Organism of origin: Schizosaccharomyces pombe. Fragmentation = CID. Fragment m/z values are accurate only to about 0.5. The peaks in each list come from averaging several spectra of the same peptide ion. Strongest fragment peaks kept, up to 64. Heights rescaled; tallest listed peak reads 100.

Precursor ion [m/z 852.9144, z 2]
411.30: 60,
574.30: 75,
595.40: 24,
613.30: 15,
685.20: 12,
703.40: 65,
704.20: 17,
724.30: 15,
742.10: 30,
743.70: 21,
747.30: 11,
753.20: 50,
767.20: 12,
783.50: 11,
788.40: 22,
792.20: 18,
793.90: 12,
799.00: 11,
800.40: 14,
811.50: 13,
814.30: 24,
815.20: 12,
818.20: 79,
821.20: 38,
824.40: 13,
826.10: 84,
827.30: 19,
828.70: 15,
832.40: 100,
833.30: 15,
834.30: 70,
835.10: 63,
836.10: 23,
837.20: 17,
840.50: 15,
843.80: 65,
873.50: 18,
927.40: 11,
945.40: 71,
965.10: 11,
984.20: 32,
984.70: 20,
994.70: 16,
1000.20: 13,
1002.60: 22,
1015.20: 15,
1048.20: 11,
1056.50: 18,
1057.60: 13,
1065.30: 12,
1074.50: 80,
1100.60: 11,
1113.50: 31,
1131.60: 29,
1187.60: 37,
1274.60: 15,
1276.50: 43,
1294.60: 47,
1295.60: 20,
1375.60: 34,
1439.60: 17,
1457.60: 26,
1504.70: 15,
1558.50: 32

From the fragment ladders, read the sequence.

In neutral form, the 2+ precursor at m/z 852.9144 has a mass of 1703.814 Da.

Start at 19.018 (water plus a proton) and follow the y series from the C-terminus:
y 411.30: +392.28 = a gap, left open
y 574.30: +163.00 = Y
y 703.40: +129.10 = E
y 832.40: +129.00 = E
y 945.40: +113.00 = L/I
y 1074.50: +129.10 = E
y 1187.60: +113.10 = L/I
y 1274.60: +87.00 = S
y 1375.60: +101.00 = T
y 1504.70: +129.10 = E
Remainder from the last y ion to MH+: 200.12 = possibly A + E, or C + P, or L/I + S, or T + V

From the N-terminus, the b series, with one proton (1.007) as its origin:
b 873.50: +872.49 = a gap, left open
b 1002.60: +129.10 = E
b 1131.60: +129.00 = E
b 1294.60: +163.00 = Y
b 1457.60: +163.00 = Y
b 1558.50: +100.90 = T
Final b -> MH+ less water: 128.31 = K/Q

Sequence with mass gaps: [200.12]ETSLELEEYYT(K/Q). Any L could be I.

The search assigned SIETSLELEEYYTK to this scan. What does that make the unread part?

Gap 200.12 -> SI (200.116)
The peptide's calculated mass is 1703.814 Da.

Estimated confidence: confident
Fragment ions: y6 = 832.40 | y8 = 1074.50 | y4 = 574.30 | y7 = 945.40 | parent-H2O^2+ = 843.80 | y5 = 703.40 | y3 = 411.30 | y12^2+ = 753.20 | b11 = 1294.60 | y9 = 1187.60 | y11 = 1375.60 | b13 = 1558.50 | b10-H2O = 1113.50 | b10 = 1131.60 | b12 = 1457.60 | y6-H2O = 814.30 | b9 = 1002.60 | b11 iso1 = 1295.60 | y8-H2O = 1056.50 | b8 = 873.50 | b12-H2O = 1439.60 | y10 = 1274.60 | b6-H2O = 613.30 | y12 = 1504.70 | y6 iso1 = 833.30 | y8-H2O iso1 = 1057.60 | y6-H2O iso1 = 815.20 | y7-H2O = 927.40